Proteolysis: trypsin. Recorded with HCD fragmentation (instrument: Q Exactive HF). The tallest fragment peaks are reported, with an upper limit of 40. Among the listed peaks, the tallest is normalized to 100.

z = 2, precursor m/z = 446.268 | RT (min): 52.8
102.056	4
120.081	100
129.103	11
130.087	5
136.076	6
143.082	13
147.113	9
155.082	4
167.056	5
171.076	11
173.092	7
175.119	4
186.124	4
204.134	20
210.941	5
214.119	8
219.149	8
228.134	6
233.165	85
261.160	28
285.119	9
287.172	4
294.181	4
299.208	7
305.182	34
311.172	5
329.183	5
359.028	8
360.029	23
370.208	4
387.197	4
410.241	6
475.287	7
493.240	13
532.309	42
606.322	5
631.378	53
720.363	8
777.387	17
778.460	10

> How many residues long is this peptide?
It has 9 residues.

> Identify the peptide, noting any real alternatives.
LFVGGLTGK - secure, 99%

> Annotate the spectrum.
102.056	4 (n/a)
120.081	100 (F immonium)
129.103	11 (y1-H2O)
130.087	5 (y1-NH3)
136.076	6 (n/a)
143.082	13 (n/a)
147.113	9 (y1)
155.082	4 (n/a)
167.056	5 (n/a)
171.076	11 (n/a)
173.092	7 (n/a)
175.119	4 (n/a)
186.124	4 (y2-H2O)
204.134	20 (y2)
210.941	5 (n/a)
214.119	8 (int(VGG))
219.149	8 (n/a)
228.134	6 (int(GGL))
233.165	85 (a2)
261.160	28 (b2)
285.119	9 (n/a)
287.172	4 (y3-H2O)
294.181	4 (n/a)
299.208	7 (n/a)
305.182	34 (y3)
311.172	5 (n/a)
329.183	5 (int(GGLT))
359.028	8 (n/a)
360.029	23 (n/a)
370.208	4 (n/a)
387.197	4 (n/a)
410.241	6 (n/a)
475.287	7 (y5)
493.240	13 (n/a)
532.309	42 (y6)
606.322	5 (n/a)
631.378	53 (y7)
720.363	8 (n/a)
777.387	17 (n/a)
778.460	10 (n/a)

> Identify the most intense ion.
Identity of m/z 120.081: F immonium - the immonium ion of phenylalanine.

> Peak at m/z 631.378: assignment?
What appears at m/z 631.378 is y7, namely the last 7 residues (VGGLTGK), charge 1+.

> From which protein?
Laminin subunit alpha-2 (LAMA2, P24043), residues 2279 to 2287.